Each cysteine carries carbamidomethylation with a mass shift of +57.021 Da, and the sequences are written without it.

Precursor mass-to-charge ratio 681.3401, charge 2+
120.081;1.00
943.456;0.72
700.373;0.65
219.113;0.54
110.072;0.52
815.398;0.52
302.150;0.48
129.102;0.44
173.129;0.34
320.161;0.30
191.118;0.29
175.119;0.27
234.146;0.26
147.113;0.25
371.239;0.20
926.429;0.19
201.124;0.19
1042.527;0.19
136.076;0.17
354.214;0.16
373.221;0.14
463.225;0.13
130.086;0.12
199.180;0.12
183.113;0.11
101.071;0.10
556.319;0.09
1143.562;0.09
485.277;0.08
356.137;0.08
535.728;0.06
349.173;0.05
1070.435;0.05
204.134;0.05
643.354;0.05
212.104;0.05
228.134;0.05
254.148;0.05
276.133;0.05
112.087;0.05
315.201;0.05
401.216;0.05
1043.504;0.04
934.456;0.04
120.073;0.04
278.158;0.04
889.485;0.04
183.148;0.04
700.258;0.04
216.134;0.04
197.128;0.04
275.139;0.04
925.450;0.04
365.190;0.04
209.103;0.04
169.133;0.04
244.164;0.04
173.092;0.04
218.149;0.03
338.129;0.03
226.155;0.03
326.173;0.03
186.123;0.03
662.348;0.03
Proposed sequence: FATVQDGSANPVR, probability 99%
Calculated mass: 1360.6735 Da; Error: -5.8 ppm; Explained intensity: 69%; Cleavages seen: 10 of 12; Organism: Neurospora crassa; Neutral mass: 1360.666 Da; Peptide ends: one end was not made by the enzyme; Stretches of unproven order: F1-A2, P11-V12
Fragment ions:
immonium F	120.081
y9	943.456
y7	700.373
b2	219.113
y8	815.398
b3-H2O	302.150
int(TV-CO)	173.129
b3	320.161
a2	191.118
y1	175.119
y3	371.239
y9-NH3	926.429
int(TV)	201.124
y10	1042.527
y3-NH3	354.214
y9-H2O 2+	463.225
int(TV-H2O)	183.113
immonium Q	101.071
y5	556.319
y11	1143.562
y4	485.277
y6	643.354
int(NP)	212.104
int(VQ)	228.134
immonium R-NH3	112.087
b4-H2O	401.216
int(PV)	197.128
y9-H2O	925.450
int(PV-CO)	169.133
int(AT)	173.092

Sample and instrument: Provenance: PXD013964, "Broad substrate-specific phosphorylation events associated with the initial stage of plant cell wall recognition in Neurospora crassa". In terms of species, the sample is from Neurospora crassa. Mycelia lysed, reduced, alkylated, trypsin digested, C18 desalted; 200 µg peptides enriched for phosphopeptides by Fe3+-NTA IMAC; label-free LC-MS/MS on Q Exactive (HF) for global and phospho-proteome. Experimental condition: strain: FGSC 2489; genotype: wild type; medium: Vogel's salts, pre-grown on 2% sucrose; treatment: glucomannodextrins; dose: 2 mM; time: 2 minute. The enzyme used for digestion was trypsin.